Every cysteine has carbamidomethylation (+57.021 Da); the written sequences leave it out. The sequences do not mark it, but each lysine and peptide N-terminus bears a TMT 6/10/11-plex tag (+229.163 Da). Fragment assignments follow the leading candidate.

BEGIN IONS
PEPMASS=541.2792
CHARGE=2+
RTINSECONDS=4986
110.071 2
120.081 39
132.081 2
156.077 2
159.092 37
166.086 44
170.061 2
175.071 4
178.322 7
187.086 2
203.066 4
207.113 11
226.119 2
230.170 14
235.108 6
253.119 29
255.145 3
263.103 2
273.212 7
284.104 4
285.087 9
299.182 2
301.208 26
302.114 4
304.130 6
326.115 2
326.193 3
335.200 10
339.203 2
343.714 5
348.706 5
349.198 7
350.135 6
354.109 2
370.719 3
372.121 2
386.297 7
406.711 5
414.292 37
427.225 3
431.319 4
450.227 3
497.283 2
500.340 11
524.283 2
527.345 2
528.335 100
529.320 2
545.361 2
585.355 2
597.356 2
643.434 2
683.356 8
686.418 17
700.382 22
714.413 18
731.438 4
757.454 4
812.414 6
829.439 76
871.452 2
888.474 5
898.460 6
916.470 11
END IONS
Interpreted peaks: 166.086 is y1 +F; 253.119 is y2 +S; 301.208 is b1 +A; 414.292 is b2 +L; 528.335 is b3 +N; 714.413 is b4 +W; 829.439 is b5 +D; 916.470 is b6 +S; 235.108 is y2-H2O; 350.135 is y3-H2O; 812.414 is b5-NH3; 898.460 is b6-H2O; 273.212 is a1; 386.297 is a2; 500.340 is a3; 686.418 is a4; 888.474 is a6; 175.071 is internal DS-CO; 203.066 is internal DS; 302.114 is internal WD; 120.081 is imm F; 159.092 is imm W; 230.170 is cleaved tag
Candidate: ALNWDSF
Estimated confidence: 0.98
Modified residues: only the fixed ones
Formula: C48[13C]4H73N10[15N]O14
Theoretical neutral mass: 1080.5443 Da
Error: -0.4 ppm
Bonds covered: 6 of 6
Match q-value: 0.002
Protein match: Macrophage-capping protein (CAPG, P40121)
Taxon: Homo sapiens

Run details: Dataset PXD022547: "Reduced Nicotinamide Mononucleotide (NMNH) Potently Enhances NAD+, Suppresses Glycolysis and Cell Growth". The sample under study is from Homo sapiens. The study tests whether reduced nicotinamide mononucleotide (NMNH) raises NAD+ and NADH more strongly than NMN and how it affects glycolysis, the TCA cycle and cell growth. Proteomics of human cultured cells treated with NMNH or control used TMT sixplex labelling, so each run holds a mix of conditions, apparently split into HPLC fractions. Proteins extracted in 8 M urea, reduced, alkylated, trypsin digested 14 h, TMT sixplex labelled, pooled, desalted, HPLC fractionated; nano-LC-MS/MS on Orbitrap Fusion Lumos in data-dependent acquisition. The peptides come from proteins digested with trypsin. Acquired on Orbitrap Fusion Lumos with HCD.